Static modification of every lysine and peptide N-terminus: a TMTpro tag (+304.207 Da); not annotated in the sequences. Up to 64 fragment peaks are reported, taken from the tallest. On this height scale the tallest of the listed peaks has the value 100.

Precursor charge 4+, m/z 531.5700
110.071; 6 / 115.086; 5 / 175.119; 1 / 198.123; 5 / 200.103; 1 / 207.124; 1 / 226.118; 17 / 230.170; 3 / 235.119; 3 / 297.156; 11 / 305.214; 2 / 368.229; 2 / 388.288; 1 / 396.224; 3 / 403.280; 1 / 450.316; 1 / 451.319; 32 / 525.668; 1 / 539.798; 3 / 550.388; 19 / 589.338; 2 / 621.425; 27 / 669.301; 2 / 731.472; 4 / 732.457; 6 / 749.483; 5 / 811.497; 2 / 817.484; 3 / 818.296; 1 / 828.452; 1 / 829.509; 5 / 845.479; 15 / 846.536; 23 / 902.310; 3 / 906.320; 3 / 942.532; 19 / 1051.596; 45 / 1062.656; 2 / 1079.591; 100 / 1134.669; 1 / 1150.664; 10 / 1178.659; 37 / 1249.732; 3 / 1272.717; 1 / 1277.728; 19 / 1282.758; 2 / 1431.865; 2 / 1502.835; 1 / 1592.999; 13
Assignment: RPASEPHVVPQAVK 99%
Precursor error: +0.0 ppm
Explained intensity: 89%
Bond coverage: 9 of 13
Species: Mus musculus
Precursor neutral mass: 2122.251 Da
Stretches of unproven order: R1-E5
Explained peaks:
110.071; 6 = imm H / 115.086; 5 = unknown / 175.119; 1 = unknown / 198.123; 5 = internal-PQ-CO / 200.103; 1 = internal-QA / 207.124; 1 = internal-PH-CO / 226.118; 17 = internal-PQ / 230.170; 3 = unknown / 235.119; 3 = internal-PH / 297.156; 11 = internal-PQA / 305.214; 2 = intact tag / 368.229; 2 = unknown / 388.288; 1 = unknown / 396.224; 3 = internal-VPQA / 403.280; 1 = unknown / 450.316; 1 = unknown / 451.319; 32 = y1 / 525.668; 1 = unknown / 539.798; 3 = unknown / 550.388; 19 = y2 / 589.338; 2 = unknown / 621.425; 27 = y3 / 669.301; 2 = unknown / 731.472; 4 = y4-H2O / 732.457; 6 = y4-NH3 / 749.483; 5 = y4 / 811.497; 2 = unknown / 817.484; 3 = a5 / 818.296; 1 = unknown / 828.452; 1 = b5-NH3 / 829.509; 5 = y5-NH3 / 845.479; 15 = b5 / 846.536; 23 = y5 / 902.310; 3 = unknown / 906.320; 3 = unknown / 942.532; 19 = b6 / 1051.596; 45 = a7 / 1062.656; 2 = unknown / 1079.591; 100 = b7 / 1134.669; 1 = unknown / 1150.664; 10 = a8 / 1178.659; 37 = b8 / 1249.732; 3 = a9 / 1272.717; 1 = unknown / 1277.728; 19 = b9 / 1282.758; 2 = unknown / 1431.865; 2 = unknown / 1502.835; 1 = b11 / 1592.999; 13 = unknown

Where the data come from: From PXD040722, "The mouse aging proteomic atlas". Origin (species): Mus musculus. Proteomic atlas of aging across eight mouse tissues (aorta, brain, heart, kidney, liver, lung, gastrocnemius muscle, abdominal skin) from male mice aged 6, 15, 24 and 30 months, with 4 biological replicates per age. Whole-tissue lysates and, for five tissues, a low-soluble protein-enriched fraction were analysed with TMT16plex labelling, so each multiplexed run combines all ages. Conditions of this sample: strain: C57BL/6J; genotype: wild type; mixed in run: ages 6, 15, 24 and 30 months. Digested with trypsin. The mass spectrometer used for acquisition was Orbitrap Fusion Lumos.